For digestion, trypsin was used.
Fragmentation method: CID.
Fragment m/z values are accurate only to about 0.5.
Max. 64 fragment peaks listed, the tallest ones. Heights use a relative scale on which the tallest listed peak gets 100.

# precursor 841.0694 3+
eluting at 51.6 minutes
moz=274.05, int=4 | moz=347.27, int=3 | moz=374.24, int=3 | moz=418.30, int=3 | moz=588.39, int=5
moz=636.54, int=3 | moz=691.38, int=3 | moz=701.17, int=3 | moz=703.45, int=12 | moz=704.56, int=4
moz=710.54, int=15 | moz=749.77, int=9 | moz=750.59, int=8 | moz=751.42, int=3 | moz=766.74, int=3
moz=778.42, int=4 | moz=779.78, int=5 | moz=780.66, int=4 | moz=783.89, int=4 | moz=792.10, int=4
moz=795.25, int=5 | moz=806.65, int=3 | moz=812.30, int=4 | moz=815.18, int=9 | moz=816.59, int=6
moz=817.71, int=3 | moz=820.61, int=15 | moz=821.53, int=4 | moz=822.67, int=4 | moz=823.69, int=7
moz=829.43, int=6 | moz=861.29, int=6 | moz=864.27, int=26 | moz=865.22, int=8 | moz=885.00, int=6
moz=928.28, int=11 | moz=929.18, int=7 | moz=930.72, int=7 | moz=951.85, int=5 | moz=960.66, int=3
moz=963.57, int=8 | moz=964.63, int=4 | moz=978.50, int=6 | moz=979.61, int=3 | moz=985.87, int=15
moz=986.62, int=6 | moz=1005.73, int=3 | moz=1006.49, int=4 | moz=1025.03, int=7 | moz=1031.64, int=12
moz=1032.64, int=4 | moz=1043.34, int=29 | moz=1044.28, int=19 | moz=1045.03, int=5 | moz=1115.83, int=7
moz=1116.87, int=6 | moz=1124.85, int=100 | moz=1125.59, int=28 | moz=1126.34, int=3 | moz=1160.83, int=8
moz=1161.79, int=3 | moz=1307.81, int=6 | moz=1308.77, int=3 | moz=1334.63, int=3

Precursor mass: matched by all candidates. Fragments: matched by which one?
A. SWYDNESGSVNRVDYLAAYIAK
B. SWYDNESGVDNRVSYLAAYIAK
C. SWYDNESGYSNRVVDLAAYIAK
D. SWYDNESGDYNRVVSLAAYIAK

SWYDNESGYSNRVVDLAAYIAK, candidate C. b and y ion matches: 14 for A, 12 for B, 16 for C and 13 for D.

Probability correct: 99%
Ions assigned:
y6	636.54
y9	963.57
y13++	710.54
y14++	792.10
y17++	928.28
y18++	985.87
y19++	1043.34
y20++	1124.85
b2	274.05
b6	795.25
b14++	829.43
y15++ or b14-H2O++	820.61
y9 isotope	964.63